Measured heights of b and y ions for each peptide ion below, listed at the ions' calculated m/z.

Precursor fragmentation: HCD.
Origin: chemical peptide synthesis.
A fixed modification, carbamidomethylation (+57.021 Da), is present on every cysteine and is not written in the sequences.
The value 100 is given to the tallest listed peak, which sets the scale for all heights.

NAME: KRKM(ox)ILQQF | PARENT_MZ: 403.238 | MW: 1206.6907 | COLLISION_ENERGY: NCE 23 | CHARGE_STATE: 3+
#1 166.086   43 "y1+"
#2 294.145   2 "y2+"
#3 393.755   12 "b6++"
#4 457.784   89 "b7++"
#5 521.813   100 "b8++"
#6 673.418   1 "b5+"
#7 786.502   2 "b6+"

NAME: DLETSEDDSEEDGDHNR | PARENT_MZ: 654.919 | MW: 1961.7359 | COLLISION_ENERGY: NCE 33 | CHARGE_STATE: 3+
#1 175.119   43 "y1+"
#2 229.118   100 "b2+"
#3 289.162   29 "y2+"
#4 358.161   25 "b3+"
#5 426.221   44 "y3+"
#6 459.209   13 "b4+"
#7 529.710   11 "y9++"
#8 541.248   16 "y4+"
#9 587.224   26 "y10++"
#10 598.269   77 "y5+"
#11 644.737   50 "y11++"
#12 709.259   43 "y12++"
#13 713.296   53 "y6+"
#14 752.775   87 "y13++"
#15 803.298   91 "y14++"
#16 842.339   50 "y7+"
#17 867.820   40 "y15++"
#18 971.381   29 "y8+"
#19 1058.413   40 "y9+"
#20 1173.440   20 "y10+"
#21 1288.467   25 "y11+"

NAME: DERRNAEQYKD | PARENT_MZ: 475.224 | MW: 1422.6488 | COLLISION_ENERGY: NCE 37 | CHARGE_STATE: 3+
#1 134.045   13 "y1+"
#2 245.077   1 "b2+"
#3 262.140   11 "y2+"
#4 279.143   3 "b4++"
#5 336.165   5 "b5++"
#6 371.683   8 "b6++"
#7 401.178   2 "b3+"
#8 425.203   3 "y3+"
#9 436.204   75 "b7++"
#10 500.234   100 "b8++"
#11 512.246   1 "y8++"
#12 553.262   1 "y4+"
#13 557.279   1 "b4+"
#14 581.765   16 "b9++"
#15 645.813   5 "b10++"
#16 654.818   1 "y10++"
#17 682.304   1 "y5+"
#18 742.359   1 "b6+"
#19 871.402   2 "b7+"
#20 999.460   2 "b8+"

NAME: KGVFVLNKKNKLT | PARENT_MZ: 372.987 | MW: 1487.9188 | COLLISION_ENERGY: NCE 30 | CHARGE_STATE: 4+
#1 120.066   13 "y1+"
#2 186.124   7 "b2+"
#3 233.150   8 "y2+"
#4 285.192   46 "b3+"
#5 302.195   1 "y5++"
#6 320.206   3 "y8+++"
#7 353.229   2 "y9+++"
#8 361.245   4 "y3+"
#9 366.242   7 "y6++"
#10 402.252   1 "y10+++"
#11 423.264   41 "y7++"
#12 432.261   100 "b4+"
#13 454.282   1 "y12+++"
#14 457.294   1 "b12+++"
#15 475.287   4 "y4+"
#16 479.806   72 "y8++"
#17 529.340   20 "y9++"
#18 531.329   17 "b5+"
#19 564.848   1 "b10++"
#20 602.874   3 "y10++"
#21 603.382   16 "y5+"
#22 731.477   11 "y6+"
#23 845.520   6 "y7+"
#24 958.604   1 "y8+"

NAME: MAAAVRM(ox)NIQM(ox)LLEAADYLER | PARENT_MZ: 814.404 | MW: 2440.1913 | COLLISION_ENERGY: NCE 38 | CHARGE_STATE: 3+
#1 175.119   93 "y1+"
#2 203.085   41 "b2+"
#3 274.122   42 "b3+"
#4 487.749   15 "b9++"
#5 551.778   15 "b10++"
#6 580.309   100 "y4+"
#7 600.329   11 "b6+"
#8 625.296   28 "b11++"
#9 695.336   21 "y5+"
#10 766.373   40 "y6+"
#11 837.410   80 "y7+"
#12 861.407   36 "b8+"
#13 966.453   80 "y8+"
#14 974.491   30 "b9+"
#15 1079.537   60 "y9+"
#16 1102.550   11 "b10+"
#17 1192.621   15 "y10+"

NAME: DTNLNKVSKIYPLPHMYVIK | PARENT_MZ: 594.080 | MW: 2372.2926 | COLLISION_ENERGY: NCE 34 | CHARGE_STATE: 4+
#1 147.113   95 "y1+"
#2 217.082   49 "b2+"
#3 260.197   39 "y2+"
#4 331.125   20 "b3+"
#5 395.718   12 "y6++"
#6 444.244   83 "y7++"
#7 496.280   7 "b13+++"
#8 501.292   6 "y12+++"
#9 522.329   13 "y4+"
#10 530.302   10 "y13+++"
#11 549.312   42 "y9++"
#12 557.317   17 "b10++"
#13 574.318   19 "b15+++"
#14 617.998   7 "b16+++"
#15 630.844   42 "y10++"
#16 638.848   11 "b11++"
#17 644.038   10 "y16+++"
#18 653.369   29 "y5+"
#19 672.352   12 "b17+++"
#20 681.732   12 "y17+++"
#21 687.375   12 "b12++"
#22 687.386   12 "y11++"
#23 705.375   7 "b18+++"
#24 719.747   14 "y18+++"
#25 743.917   14 "b13++"
#26 751.434   13 "y12++"
#27 785.415   8 "b7+"
#28 790.428   25 "y6+"
#29 792.443   9 "b14++"
#30 794.950   16 "y13++"
#31 860.973   11 "b15++"
#32 887.481   100 "y7+"
#33 926.493   10 "b16++"
#34 1000.542   17 "b9+"
#35 1000.565   17 "y8+"
#36 1097.618   40 "y9+"
#37 1260.681   11 "y10+"

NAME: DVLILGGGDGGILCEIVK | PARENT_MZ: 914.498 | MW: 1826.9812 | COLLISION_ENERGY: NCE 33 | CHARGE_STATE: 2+
#1 147.113   5 "y1+"
#2 215.103   48 "b2+"
#3 246.181   6 "y2+"
#4 328.187   100 "b3+"
#5 359.265   2 "y3+"
#6 441.271   35 "b4+"
#7 488.308   6 "y4+"
#8 554.355   3 "b5+"
#9 611.376   2 "b6+"
#10 637.824   1 "y13++"
#11 648.339   15 "y5+"
#12 694.366   5 "y14++"
#13 761.423   17 "y6+"
#14 874.507   2 "y7+"
#15 931.528   3 "y8+"
#16 954.489   1 "b11+"
#17 988.550   15 "y9+"
#18 1103.577   5 "y10+"
#19 1160.598   9 "y11+"
#20 1217.620   15 "y12+"
#21 1274.641   58 "y13+"
#22 1387.725   34 "y14+"
#23 1500.809   4 "y15+"

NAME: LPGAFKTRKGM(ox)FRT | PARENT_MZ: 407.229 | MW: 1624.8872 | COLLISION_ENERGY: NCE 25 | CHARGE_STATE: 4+
#1 120.066   1 "y1+"
#2 211.144   1 "b2+"
#3 268.166   1 "b3+"
#4 338.183   1 "y8+++"
#5 339.203   1 "b4+"
#6 378.197   1 "y6++"
#7 380.882   1 "y9+++"
#8 423.235   1 "y3+"
#9 429.905   1 "y10+++"
#10 453.584   2 "y11+++"
#11 456.248   1 "y7++"
#12 472.591   27 "y12+++"
#13 504.942   100 "y13+++"
#14 506.771   2 "y8++"
#15 570.819   1 "y9++"
#16 644.353   1 "y10++"
#17 679.872   1 "y11++"
#18 708.382   3 "y12++"
#19 755.387   1 "y6+"

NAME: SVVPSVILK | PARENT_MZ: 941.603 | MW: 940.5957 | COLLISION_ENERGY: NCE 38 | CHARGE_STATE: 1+
#1 147.113   28 "y1+"
#2 187.108   100 "b2+"
#3 260.197   34 "y2+"
#4 286.176   36 "b3+"
#5 373.281   30 "y3+"
#6 383.229   17 "b4+"
#7 470.261   10 "b5+"
#8 472.349   9 "y4+"
#9 559.381   5 "y5+"
#10 569.329   4 "b6+"
#11 656.434   48 "y6+"
#12 682.413   4 "b7+"
#13 755.503   5 "y7+"

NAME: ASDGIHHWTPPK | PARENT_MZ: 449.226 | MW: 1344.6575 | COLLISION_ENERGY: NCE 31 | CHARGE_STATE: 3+
#1 147.113   37 "y1+"
#2 159.076   27 "b2+"
#3 171.113   14 "y3++"
#4 244.166   40 "y2+"
#5 341.218   100 "y3+"
#6 383.206   15 "y6++"
#7 442.266   11 "y4+"
#8 451.735   25 "y7++"
#9 536.788   26 "y9++"
#10 581.268   65 "b6+"
#11 594.301   46 "y10++"
#12 637.817   37 "y11++"
#13 765.404   13 "y6+"
#14 902.463   6 "y7+"

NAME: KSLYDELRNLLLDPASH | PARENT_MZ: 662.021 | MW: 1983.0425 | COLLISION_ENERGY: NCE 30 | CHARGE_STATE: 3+
#1 156.077   67 "y1+"
#2 206.103   1 "y4++"
#3 216.134   7 "b2+"
#4 243.109   36 "y2+"
#5 314.146   4 "y3+"
#6 320.158   1 "y6++"
#7 329.218   4 "b3+"
#8 376.701   1 "y7++"
#9 411.199   100 "y4+"
#10 492.282   3 "b4+"
#11 503.272   3 "b8++"
#12 526.226   11 "y5+"
#13 560.293   3 "b9++"
#14 568.315   1 "y10++"
#15 607.309   6 "b5+"
#16 616.835   11 "b10++"
#17 624.857   14 "y11++"
#18 639.310   10 "y6+"
#19 673.377   18 "b11++"
#20 689.378   9 "y12++"
#21 729.919   9 "b12++"
#22 736.351   4 "b6+"
#23 746.891   8 "y13++"
#24 752.394   4 "y7+"
#25 787.433   77 "b13++"
#26 828.423   13 "y14++"
#27 835.959   1 "b14++"
#28 849.435   1 "b7+"
#29 865.478   1 "y8+"
#30 871.478   10 "b15++"
#31 884.965   14 "y15++"
#32 914.994   11 "b16++"
#33 928.481   34 "y16++"
#34 979.521   1 "y9+"